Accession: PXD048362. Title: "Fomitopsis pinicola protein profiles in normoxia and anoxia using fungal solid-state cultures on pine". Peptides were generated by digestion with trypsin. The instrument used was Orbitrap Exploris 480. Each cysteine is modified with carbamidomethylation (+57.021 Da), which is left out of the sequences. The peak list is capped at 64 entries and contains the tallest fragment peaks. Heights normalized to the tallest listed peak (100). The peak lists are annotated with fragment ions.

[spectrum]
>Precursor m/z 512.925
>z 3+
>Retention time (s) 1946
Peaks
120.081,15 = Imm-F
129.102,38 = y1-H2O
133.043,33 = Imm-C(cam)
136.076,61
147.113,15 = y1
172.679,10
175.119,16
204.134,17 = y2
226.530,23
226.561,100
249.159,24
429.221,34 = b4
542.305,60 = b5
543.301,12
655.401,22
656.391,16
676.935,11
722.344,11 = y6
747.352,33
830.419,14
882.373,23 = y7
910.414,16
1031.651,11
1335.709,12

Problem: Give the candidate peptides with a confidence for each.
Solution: RGQSLLCENFQGK, almost certain

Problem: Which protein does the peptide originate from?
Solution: GroES-like protein (DAEQUDRAFT_667727, A0A165R8Y4, Daedalea quercina), residues 100 to 112; it is shared, with other genes numbering 1.